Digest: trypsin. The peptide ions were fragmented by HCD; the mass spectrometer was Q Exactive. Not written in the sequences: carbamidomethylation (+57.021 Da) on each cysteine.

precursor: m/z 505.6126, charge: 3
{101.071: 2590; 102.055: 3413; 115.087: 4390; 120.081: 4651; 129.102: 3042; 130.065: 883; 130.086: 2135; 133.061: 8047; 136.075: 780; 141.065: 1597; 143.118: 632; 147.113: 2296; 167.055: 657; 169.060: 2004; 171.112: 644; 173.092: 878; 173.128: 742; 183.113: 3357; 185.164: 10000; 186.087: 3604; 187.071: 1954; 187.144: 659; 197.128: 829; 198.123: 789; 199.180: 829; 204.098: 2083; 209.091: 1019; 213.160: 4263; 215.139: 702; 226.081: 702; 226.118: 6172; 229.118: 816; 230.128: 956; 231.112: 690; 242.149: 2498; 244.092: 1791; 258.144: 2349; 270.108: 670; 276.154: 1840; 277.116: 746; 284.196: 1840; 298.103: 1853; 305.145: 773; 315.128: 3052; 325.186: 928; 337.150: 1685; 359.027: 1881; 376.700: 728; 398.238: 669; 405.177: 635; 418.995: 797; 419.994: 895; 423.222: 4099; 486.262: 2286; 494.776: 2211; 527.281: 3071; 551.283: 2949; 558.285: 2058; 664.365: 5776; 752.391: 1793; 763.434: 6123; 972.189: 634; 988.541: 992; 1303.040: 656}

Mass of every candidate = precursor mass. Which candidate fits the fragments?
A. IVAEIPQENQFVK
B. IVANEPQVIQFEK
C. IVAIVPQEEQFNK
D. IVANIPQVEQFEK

IVANEPQVIQFEK, candidate B. Ion matches (b and y): 4 for A, 13 for B, 3 for C and 7 for D.

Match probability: 99%
Peak identities:
  101.07 immonium Q
  102.06 immonium E
  120.08 immonium F
  129.10 y1-H2O
  130.09 y1-NH3
  143.12 internal VA-CO
  147.11 y1
  171.11 internal VA
  185.16 a2
  186.09 internal AN
  198.12 internal PQ-CO
  213.16 b2
  226.08 internal NE-H2O
  226.12 internal PQ
  242.15 internal IQ
  244.09 internal NE
  258.14 y2-H2O
  276.15 y2
  277.12 internal FE
  284.20 b3
  315.13 internal ANE
  325.19 internal PQV
  398.24 b4
  405.18 internal QFE
  423.22 y3
  486.26 y8-NH3 2+
  494.78 y8 2+
  527.28 b5
  551.28 y4
  664.37 y5
  752.39 b7
  763.43 y6
  988.54 y8